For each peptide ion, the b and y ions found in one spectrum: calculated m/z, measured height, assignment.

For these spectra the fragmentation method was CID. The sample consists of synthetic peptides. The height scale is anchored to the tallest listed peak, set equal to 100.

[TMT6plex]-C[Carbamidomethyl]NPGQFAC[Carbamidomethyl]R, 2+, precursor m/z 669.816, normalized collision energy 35
390.201 38 = b1
406.187 10 = y3
504.244 81 = b2
553.255 29 = y4
601.297 5 = b3
658.318 10 = b4
681.314 5 = y5
738.335 10 = y6
786.377 57 = b5
835.388 100 = y7
933.445 29 = b6
949.431 76 = y8
1004.482 43 = b7
1164.513 29 = b8

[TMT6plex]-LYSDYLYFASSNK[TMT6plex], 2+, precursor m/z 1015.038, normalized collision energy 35
343.254 15 = b1
376.276 12 = y1
490.319 10 = y2
506.318 12 = b2
577.351 14 = y3
579.821 1 = y8(2+)
593.350 7 = b3
664.383 33 = y4
708.377 100 = b4
735.420 35 = y5
871.440 37 = b5
882.488 50 = y6
984.524 62 = b6
1045.552 49 = y7
1147.587 44 = b7
1158.636 21 = y8
1294.656 24 = b8
1321.699 72 = y9
1365.693 19 = b9
1436.726 11 = y10
1452.725 7 = b10
1523.758 19 = y11
1539.757 2 = b11
1653.800 5 = b12
1686.821 16 = y12

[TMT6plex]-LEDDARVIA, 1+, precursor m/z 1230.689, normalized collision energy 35
458.309 6 = y4
472.297 3 = b2
529.346 100 = y5
587.324 9 = b3
644.373 53 = y6
702.351 16 = b4
759.400 17 = y7
773.388 5 = b5
888.442 3 = y8
929.489 23 = b6
1028.557 15 = b7
1141.641 42 = b8

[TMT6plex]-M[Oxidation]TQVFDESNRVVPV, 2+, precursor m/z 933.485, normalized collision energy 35
727.351 5 = b10(2+)
745.386 21 = y13(2+)
770.452 11 = y7
776.885 16 = b11(2+)
826.419 100 = b12(2+)
852.449 11 = b5
899.495 37 = y8
967.476 21 = b6
1161.590 11 = y10
1489.765 5 = y13

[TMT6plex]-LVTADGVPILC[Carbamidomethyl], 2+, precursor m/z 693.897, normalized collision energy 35
292.133 12 = y2
343.254 1 = b1
442.323 1 = b2
502.269 77 = y4
543.370 1 = b3
601.338 2 = y5
614.407 2 = b4
658.359 5 = y6
729.434 2 = b5
773.386 2 = y7
786.456 2 = b6
844.423 1 = y8
885.524 100 = b7
945.471 1 = y9
1095.661 14 = b9
1208.745 9 = b10